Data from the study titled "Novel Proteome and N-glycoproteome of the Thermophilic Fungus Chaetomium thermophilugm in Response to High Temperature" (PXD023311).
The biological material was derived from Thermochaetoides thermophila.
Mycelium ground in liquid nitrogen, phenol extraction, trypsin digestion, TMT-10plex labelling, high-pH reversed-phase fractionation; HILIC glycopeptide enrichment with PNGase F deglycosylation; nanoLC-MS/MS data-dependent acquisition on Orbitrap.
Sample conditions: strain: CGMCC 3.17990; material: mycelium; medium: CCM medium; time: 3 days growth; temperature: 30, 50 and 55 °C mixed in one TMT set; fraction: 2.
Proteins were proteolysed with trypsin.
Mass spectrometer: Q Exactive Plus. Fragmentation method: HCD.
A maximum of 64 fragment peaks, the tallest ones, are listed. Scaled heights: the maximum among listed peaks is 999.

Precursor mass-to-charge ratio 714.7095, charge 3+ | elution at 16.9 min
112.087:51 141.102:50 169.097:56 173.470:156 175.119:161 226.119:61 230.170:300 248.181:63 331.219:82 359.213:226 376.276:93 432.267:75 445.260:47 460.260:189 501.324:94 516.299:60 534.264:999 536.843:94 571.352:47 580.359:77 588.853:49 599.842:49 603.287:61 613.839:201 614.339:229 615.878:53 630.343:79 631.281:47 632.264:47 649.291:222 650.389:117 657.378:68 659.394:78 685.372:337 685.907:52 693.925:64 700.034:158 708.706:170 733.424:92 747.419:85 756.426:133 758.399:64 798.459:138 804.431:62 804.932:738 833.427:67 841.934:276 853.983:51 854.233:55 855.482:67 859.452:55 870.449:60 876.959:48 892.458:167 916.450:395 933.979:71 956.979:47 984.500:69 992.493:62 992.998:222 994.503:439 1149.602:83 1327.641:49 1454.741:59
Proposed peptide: (+229.16)-ETPGAIGSQRPGLN(+0.98)GSNTR
Confidence: almost certain
Lower-ranked matches: -
Mods: a TMT 6/10/11-plex tag on the N-terminus and deamidation on N14 | Molecular formula: C85[13C]4H149N28[15N]O32 | Error: +1.8 ppm | Intensity explained: 64% | Bond coverage: 12 of 18 | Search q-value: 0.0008 | Species: Chaetomium thermophilum | Stretches of unproven order: P3-G4, S8-R10, P11-L13, G15-S16
What each peak is: 112.09 [imm. R-NH3]; 175.12 [y1+]; 226.12 [internal PGA]; 230.17 [intact tag]; 331.22 [a1+]; 359.21 [b1+]; 432.27 [a2+]; 460.26 [b2+]; 534.26 [y5+]; 613.84 [b10++]; 614.34 [b4+]; 631.28 [y6-H2O+]; 632.26 [y6-NH3+]; 649.29 [y6+]; 657.38 [a5+]; 685.37 [b5+]; 708.71 [parent-H2O+++]; 747.42 [b13++]; 798.46 [b6+]; 804.93 [b14++]; 841.93 [y17++]; 855.48 [b7+]; 876.96 [b16++]; 892.46 [y18++]; 916.45 [y9+]; 933.98 [b17++]; 984.50 [b18++]; 1327.64 [y13-NH3+]